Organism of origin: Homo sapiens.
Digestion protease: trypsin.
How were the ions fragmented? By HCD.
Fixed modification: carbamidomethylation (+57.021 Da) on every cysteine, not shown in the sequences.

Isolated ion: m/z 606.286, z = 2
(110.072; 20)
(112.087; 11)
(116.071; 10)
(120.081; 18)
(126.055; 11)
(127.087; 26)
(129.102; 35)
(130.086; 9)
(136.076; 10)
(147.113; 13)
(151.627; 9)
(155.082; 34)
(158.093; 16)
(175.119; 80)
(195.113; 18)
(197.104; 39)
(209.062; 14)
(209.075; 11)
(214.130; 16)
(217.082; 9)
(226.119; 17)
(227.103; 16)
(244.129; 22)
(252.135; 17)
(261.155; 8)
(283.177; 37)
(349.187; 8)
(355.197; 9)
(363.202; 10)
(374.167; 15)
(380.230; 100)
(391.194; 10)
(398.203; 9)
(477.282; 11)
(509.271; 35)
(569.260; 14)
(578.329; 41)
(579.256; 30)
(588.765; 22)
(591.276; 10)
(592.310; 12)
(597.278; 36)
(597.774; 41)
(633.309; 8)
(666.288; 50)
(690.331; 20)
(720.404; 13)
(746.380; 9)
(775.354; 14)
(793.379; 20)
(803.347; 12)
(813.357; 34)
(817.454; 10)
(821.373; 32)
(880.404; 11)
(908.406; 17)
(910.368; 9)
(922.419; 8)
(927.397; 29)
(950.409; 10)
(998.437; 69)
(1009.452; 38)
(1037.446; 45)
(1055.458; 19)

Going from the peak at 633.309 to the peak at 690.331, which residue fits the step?
The interval measures 57.022 and matches glycine (G), residue mass 57.021.

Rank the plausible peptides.
GRANFSGMSER (almost certain)

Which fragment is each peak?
{"112.09": "immonium R-NH3", "120.08": "immonium F", "158.09": "y1-NH3", "175.12": "y1", "197.10": "b2-NH3", "214.13": "b2", "217.08": "int SE", "374.17": "y3-NH3", "391.19": "y3", "569.26": "y10-NH3²⁺", "579.26": "y5", "597.28": "precursor-H2O²⁺", "597.77": "precursor-NH3²⁺", "633.31": "b6", "666.29": "y6", "690.33": "b7", "793.38": "a8", "813.36": "y7", "821.37": "b8", "880.40": "a9", "908.41": "b9", "910.37": "y8-NH3", "927.40": "y8", "998.44": "y9", "1009.45": "a10", "1037.45": "b10"}

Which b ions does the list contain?
b2, b6, b7, b8, b9 and b10.